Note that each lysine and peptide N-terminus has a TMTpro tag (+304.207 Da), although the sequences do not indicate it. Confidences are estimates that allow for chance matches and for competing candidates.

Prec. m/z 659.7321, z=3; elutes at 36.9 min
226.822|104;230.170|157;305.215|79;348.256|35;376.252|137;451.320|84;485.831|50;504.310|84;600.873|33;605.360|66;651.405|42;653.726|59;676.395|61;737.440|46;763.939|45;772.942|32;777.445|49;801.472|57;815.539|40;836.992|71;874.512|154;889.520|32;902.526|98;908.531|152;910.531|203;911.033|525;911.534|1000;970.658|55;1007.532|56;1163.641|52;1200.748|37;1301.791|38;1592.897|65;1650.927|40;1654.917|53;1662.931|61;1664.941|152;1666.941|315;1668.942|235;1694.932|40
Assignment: AQTATTESKK (0.99)
Mods: only the fixed ones; Share of listed intensity explained: 24%; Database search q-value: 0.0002; Order not fixed by the main ion series: T6-E7, S8-K9
Fragment matches: cleaved tag (305.215), a1 (348.256), b1 (376.252), y1 (451.320), y3^2 (485.831), b2 (504.310), y5^2 (600.873), b3 (605.360), y6^2 (651.405), parent-H2O^3 (653.726), b4 (676.395), y8^2 (737.440), b9^2 (763.939), b5 (777.445), y9^2 (801.472), y3 (970.658), b7 (1007.532), y5 (1200.748), y6 (1301.791)

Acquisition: Digestion: trypsin. The measurements were made on Orbitrap Fusion Lumos.